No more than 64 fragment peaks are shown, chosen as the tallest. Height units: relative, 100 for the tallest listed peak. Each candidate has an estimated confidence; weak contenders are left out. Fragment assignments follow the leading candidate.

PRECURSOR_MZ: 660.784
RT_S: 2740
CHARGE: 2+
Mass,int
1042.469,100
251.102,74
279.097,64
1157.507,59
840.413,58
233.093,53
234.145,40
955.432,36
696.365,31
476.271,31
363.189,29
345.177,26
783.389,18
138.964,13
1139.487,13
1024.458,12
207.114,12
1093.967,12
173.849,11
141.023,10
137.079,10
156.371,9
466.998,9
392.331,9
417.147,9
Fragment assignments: 234.145 is y2; 363.189 is y3; 476.271 is y4; 696.365 is y6; 783.389 is y7; 840.413 is y8; 955.432 is y9; 1042.469 is y10; 1157.507 is y11; 279.097 is b2; 345.177 is y3-18; 1024.458 is y10-18; 1139.487 is y11-18; 251.102 is a2
Best candidate: YDSDGSGYIESK 0.99
Chemical formula: C56H81N13O24 | Theoretical neutral mass: 1319.5517 Da | Share of listed intensity explained: 79% | Backbone bonds with an ion: 9 of 11 | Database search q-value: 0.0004 | Precursor neutral mass: 1319.553 Da

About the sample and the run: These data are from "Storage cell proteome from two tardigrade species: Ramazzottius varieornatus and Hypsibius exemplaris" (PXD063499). Organisms in this study: Ramazzottius varieornatus and Hypsibius exemplaris. Recorded for this sample: material: storage cells; treatment: starved 48 h. Protease for the digest: trypsin. Fragmentation: HCD; instrument: Orbitrap Exploris 480.